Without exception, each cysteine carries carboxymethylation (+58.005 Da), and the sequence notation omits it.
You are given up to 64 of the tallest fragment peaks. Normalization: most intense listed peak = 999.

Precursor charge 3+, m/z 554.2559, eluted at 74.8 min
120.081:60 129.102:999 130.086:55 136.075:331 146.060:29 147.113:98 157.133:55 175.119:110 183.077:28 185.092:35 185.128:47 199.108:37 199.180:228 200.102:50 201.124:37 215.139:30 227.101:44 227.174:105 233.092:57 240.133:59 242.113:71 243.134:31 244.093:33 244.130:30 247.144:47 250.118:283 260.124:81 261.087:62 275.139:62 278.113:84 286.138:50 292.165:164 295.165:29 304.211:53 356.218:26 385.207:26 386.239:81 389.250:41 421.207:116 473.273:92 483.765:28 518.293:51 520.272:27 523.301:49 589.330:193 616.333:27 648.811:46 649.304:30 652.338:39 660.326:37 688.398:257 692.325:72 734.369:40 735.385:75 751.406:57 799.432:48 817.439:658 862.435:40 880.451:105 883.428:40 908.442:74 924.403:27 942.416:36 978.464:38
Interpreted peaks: 129.10: y1-18, 136.08: immonium Y, 250.12: a2, 147.11: y1, 278.11: b2, 692.33: y11(2+), 261.09: b2-17, 120.08: immonium F, 130.09: y1-17, 648.81: y10(2+), 660.33: y11-64(2+), 942.42: y7, 924.40: y7-18, 616.33: y5-64
Peptide call: NYSPEKDFEEM[+15.9949]KK
Confidence in the match: 90%
Monoisotopic mass: 1659.7450 Da
Explained intensity: 37%

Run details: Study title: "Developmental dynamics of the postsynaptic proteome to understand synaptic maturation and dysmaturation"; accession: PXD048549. Organisms in this study: Callithrix jacchus and Mus musculus. Proteins were cut into peptides with trypsin. The fragmentation method was HCD, and the measurements were made on Q Exactive HF-X.